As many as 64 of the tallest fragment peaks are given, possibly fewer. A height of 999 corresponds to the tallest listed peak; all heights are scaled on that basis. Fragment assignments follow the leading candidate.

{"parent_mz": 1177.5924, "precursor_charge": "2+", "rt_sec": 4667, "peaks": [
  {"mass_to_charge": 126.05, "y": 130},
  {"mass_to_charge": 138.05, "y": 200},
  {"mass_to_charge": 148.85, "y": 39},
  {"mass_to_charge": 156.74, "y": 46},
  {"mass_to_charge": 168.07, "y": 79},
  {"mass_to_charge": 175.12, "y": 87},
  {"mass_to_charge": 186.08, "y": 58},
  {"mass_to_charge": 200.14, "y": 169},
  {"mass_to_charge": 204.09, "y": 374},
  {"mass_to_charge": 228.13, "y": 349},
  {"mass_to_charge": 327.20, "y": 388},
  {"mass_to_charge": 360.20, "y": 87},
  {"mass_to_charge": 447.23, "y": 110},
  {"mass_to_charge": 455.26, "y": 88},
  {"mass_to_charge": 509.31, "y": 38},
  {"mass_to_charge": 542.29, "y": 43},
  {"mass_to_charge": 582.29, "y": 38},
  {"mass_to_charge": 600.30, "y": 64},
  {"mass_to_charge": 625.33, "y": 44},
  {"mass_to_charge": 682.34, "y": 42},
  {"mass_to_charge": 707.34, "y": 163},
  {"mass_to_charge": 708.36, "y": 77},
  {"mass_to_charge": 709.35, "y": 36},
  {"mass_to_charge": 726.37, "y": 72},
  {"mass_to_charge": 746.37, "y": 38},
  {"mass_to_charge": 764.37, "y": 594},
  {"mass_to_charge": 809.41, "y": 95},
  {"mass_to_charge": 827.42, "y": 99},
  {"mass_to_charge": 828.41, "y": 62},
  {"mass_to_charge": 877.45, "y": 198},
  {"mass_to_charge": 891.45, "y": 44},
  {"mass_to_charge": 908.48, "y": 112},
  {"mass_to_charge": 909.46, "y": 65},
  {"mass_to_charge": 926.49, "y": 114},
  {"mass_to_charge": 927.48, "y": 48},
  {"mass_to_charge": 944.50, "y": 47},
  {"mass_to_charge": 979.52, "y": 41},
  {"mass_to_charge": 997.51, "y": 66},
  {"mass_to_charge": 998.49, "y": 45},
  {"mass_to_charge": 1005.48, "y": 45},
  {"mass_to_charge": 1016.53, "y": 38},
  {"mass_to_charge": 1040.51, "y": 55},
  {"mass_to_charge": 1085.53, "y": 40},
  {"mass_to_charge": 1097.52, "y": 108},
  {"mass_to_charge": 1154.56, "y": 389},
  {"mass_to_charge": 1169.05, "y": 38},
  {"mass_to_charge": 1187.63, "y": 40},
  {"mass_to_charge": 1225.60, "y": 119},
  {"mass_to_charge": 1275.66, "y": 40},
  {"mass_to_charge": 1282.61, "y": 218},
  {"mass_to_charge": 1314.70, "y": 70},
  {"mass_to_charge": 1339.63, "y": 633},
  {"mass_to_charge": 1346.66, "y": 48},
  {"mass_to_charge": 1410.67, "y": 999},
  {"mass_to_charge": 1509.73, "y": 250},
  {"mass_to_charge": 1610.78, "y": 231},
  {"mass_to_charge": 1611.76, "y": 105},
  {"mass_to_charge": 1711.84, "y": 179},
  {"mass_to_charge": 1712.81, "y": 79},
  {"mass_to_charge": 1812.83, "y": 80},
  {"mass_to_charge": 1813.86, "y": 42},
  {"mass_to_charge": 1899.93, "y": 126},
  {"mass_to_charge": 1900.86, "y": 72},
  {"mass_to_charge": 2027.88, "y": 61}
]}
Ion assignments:
* 175.12 = y1
* 200.14 = a2
* 228.13 = b2
* 327.20 = b3
* 360.20 = y4
* 447.23 = y5
* 455.26 = b4
* 542.29 = b5
* 625.33 = b6-H2O
* 707.34 = y7
* 726.37 = b7-H2O
* 764.37 = y8
* 827.42 = b8-H2O
* 828.41 = b8-NH3
* 877.45 = y9
* 926.49 = b9-H2O
* 927.48 = b9-NH3
* 944.50 = b9
* 1005.48 = y22-H2O²⁺
* 1040.51 = y10
* 1154.56 = y12
* 1225.60 = y13
* 1282.61 = y14
* 1339.63 = y15
* 1410.67 = y16
* 1509.73 = y17
* 1610.78 = y18
* 1711.84 = y19
* 1899.93 = y21
Top candidate: NLVQSTTTVAGGAGGYIGPYSGGAR, firm, 99%
Modified residues: none
Formula: C101H160N30O35
Calculated mass: 2353.1662 Da
Error: +1.7 ppm
Backbone bonds with an ion: 19 of 24
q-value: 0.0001
Residues whose order the peaks leave open: N1-L2, P19-Y20, G22-A24

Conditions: Source organism: Marchantia polymorpha. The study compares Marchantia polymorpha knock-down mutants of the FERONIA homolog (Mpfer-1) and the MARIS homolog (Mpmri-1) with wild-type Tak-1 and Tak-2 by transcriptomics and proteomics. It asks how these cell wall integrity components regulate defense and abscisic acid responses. Recorded for this sample: run type: fraction series; material: thallus with rhizoids; pooled conditions: Tak-1, Tak-2, Mpfer-1, Mpmri-1; extract: strong cation exchange fractionation; fraction: SCX fraction 7. The protease here was trypsin. How were the spectra acquired? On Q Exactive Plus, using HCD.